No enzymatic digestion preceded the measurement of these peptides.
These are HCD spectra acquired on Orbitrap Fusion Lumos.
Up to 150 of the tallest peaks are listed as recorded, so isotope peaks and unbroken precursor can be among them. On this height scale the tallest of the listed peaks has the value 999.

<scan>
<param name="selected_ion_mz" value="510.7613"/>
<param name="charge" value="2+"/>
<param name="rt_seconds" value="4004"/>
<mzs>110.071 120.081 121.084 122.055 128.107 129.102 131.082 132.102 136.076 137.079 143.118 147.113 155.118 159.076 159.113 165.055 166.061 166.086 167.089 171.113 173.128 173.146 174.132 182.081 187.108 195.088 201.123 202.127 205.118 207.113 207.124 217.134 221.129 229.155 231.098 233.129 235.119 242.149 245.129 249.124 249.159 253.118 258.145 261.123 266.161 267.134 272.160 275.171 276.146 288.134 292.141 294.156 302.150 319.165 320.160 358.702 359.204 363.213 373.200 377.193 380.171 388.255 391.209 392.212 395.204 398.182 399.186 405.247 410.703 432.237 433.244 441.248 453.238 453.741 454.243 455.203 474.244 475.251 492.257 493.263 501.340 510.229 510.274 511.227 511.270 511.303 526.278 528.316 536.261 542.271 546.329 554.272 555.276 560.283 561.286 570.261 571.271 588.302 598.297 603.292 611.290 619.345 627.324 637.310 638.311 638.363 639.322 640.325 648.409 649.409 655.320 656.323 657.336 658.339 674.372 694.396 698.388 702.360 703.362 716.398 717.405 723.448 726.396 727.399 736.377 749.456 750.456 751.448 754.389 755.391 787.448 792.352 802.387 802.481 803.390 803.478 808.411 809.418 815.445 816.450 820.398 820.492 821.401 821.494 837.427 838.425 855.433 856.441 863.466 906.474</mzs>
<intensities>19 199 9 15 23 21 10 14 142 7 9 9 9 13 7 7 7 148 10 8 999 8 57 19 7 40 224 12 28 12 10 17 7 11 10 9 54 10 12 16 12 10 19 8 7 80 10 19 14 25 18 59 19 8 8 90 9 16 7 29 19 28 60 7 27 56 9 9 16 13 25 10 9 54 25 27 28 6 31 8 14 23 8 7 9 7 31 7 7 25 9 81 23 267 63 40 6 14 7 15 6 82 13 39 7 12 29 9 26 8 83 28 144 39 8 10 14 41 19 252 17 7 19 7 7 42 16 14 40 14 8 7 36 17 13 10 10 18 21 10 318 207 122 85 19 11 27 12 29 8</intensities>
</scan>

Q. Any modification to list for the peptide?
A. Nope.

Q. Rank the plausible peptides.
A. SIYPHGVTF
Reliability: 99%

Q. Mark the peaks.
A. 110.071 immonium H; 120.081 immonium F; 121.084 immonium F M+1; 136.076 immonium Y; 137.079 immonium Y M+1; 166.086 y1; 167.089 y1 M+1; 173.128 a2; 174.132 a2 M+1; 195.088 int. HG; 201.123 b2; 202.127 b2 M+1; 207.124 int. PH-28; 233.129 int. YP-28; 235.119 int. PH; 249.124 y2-18; 258.145 int. GVT; 261.123 int. YP; 267.134 y2; 292.141 int. PHG; 294.156 int. HGV; 391.209 int. PHGV; 392.212 int. PHGV M+1; 395.204 int. HGVT; 398.182 int. YPH; 399.186 int. YPH M+1; 410.703 y7^2; 455.203 int. YPHG; 492.257 int. PHGVT; 493.263 int. PHGVT M+1; 511.270 int. IYPH; 542.271 y5-18; 560.283 y5; 561.286 y5 M+1; 598.297 b5; 627.324 a6; 637.310 b6-18; 638.311 b6-18 M+1; 639.322 y6-18; 640.325 y6-18 M+1; 655.320 b6; 656.323 b6 M+1; 657.336 y6; 658.339 y6 M+1; 726.396 a7; 727.399 a7 M+1; 736.377 b7-18; 754.389 b7; 755.391 b7 M+1; 802.387 y7-18; 803.390 y7-18 M+1; 820.398 y7; 821.401 y7 M+1; 837.427 b8-18; 838.425 b8-18 M+1; 855.433 b8; 856.441 b8 M+1
Looks chimeric with: TVATFILQK [z=2] - 147.113 y1; 272.160 b3; 275.171 y2; 388.255 y3; 501.340 y4; 648.409 y5; 749.456 y6; 820.492 y7